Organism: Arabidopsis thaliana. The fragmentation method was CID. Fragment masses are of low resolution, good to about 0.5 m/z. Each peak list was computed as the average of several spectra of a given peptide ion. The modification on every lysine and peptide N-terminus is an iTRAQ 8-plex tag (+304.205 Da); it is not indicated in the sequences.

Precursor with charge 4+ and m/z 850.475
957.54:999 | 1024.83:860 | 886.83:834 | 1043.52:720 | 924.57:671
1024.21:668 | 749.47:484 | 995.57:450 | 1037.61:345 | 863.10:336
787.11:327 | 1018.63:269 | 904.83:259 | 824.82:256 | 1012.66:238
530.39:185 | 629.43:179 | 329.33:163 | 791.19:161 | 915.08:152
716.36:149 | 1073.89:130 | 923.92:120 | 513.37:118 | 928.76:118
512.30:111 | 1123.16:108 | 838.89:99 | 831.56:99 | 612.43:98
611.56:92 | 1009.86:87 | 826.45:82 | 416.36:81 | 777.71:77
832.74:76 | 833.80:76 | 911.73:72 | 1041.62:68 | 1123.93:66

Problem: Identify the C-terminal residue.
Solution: It is arginine (R).

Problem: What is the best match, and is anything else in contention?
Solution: HAM[Oxidation]EIIHLLSDLNPIQVIIDAIVNSGPR
Match confidence: 0.98

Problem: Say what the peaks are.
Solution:
y3: 329.33
y4: 416.36
b2: 513.37
y5: 530.39
y6-NH3: 612.43
y6: 629.43
b16+++: 716.36
b17+++: 749.47
b18+++: 787.11
b11++: 791.19
b19+++: 824.82
b20+++: 863.10
b21+++: 886.83
b13++: 904.83
b22+++: 924.57
b23+++: 957.54
b24+++: 995.57
b15++: 1009.86
y10: 1041.62
b26+++: 1043.52
b16++: 1073.89
b17++: 1123.16

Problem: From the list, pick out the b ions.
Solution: b2, b11, b13, b15, b16, b17, b18, b19, b20, b21, b22, b23, b24 and b26.

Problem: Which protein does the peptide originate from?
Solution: Small ribosomal subunit protein uS7z (RPS5A, Q9ZUT9), residues 98 to 125; it is shared, with other genes numbering 1.